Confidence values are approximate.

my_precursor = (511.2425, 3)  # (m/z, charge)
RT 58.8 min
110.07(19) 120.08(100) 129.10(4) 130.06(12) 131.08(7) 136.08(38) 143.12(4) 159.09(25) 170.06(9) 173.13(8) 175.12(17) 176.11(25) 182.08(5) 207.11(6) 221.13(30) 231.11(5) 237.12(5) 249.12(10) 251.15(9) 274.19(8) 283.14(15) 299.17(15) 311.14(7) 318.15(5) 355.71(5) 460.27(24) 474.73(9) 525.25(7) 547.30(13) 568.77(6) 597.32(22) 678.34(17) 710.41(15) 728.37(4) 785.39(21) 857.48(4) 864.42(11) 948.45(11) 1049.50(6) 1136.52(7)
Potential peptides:
* FTFSNAWMSWVR | 99%
Mods: none | Elemental formula: C73H98N18O17S | Cleavages seen: 9 of 11 | Source protein: Immunoglobulin heavy variable 3-15 (IGHV3-15, A0A0B4J1V0) | Measured neutral mass: 1530.706 Da
Fragment ions:
mz,ion
120.08,imm. F
159.09,imm. W
175.12,y1
221.13,a2
231.11,b2-H2O
249.12,b2
274.19,y2
460.27,y3
525.25,y8^2+
547.30,y4
568.77,y9^2+
678.34,y5
864.42,y6
1049.50,y8
1136.52,y9

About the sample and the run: Sampled organism(s): Homo sapiens. Fragmentation | HCD.